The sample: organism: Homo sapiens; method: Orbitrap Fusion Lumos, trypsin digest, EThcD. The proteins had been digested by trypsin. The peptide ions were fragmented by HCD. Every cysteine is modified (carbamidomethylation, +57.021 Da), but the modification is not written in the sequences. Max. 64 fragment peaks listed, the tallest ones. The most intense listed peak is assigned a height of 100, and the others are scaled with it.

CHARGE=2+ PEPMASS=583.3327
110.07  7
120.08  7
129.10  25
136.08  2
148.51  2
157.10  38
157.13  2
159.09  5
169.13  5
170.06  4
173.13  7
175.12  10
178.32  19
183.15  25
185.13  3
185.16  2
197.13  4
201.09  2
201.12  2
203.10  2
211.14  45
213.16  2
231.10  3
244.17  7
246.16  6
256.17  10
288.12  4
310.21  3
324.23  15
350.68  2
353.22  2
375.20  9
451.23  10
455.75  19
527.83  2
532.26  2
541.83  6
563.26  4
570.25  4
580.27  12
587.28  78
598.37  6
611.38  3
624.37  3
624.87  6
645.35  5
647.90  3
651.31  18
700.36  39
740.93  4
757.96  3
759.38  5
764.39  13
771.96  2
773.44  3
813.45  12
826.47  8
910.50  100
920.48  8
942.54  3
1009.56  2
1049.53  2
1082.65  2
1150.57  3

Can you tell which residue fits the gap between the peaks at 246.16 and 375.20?
Here the gap is 129.04, a match for glutamate (E) with its residue mass of 129.04.

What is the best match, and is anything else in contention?
[Carbamyl]-IVPIIPDEAR
Confidence in the match: strong
Could also be: nothing close

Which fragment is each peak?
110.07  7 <n/a>
120.08  7 <n/a>
129.10  25 <a1>
136.08  2 <n/a>
148.51  2 <n/a>
157.10  38 <b1>
157.13  2 <n/a>
159.09  5 <n/a>
169.13  5 <int VP-CO>
170.06  4 <n/a>
173.13  7 <n/a>
175.12  10 <y1>
178.32  19 <n/a>
183.15  25 <int PI-CO>
185.13  3 <n/a>
185.16  2 <n/a>
197.13  4 <int VP>
201.09  2 <int EA>
201.12  2 <n/a>
203.10  2 <n/a>
211.14  45 <int PI>
213.16  2 <n/a>
231.10  3 <n/a>
244.17  7 <n/a>
246.16  6 <y2>
256.17  10 <b2>
288.12  4 <n/a>
310.21  3 <int VPI>
324.23  15 <int PII>
350.68  2 <y6(2+)>
353.22  2 <b3>
375.20  9 <y3>
451.23  10 <n/a>
455.75  19 <y8(2+)>
527.83  2 <n/a>
532.26  2 <n/a>
541.83  6 <n/a>
563.26  4 <n/a>
570.25  4 <y5-NH3>
580.27  12 <n/a>
587.28  78 <y5>
598.37  6 <n/a>
611.38  3 <n/a>
624.37  3 <n/a>
624.87  6 <n/a>
645.35  5 <n/a>
647.90  3 <n/a>
651.31  18 <n/a>
700.36  39 <y6>
740.93  4 <n/a>
757.96  3 <n/a>
759.38  5 <n/a>
764.39  13 <n/a>
771.96  2 <n/a>
773.44  3 <n/a>
813.45  12 <y7>
826.47  8 <n/a>
910.50  100 <y8>
920.48  8 <n/a>
942.54  3 <n/a>
1009.56  2 <y9>
1049.53  2 <n/a>
1082.65  2 <n/a>
1150.57  3 <n/a>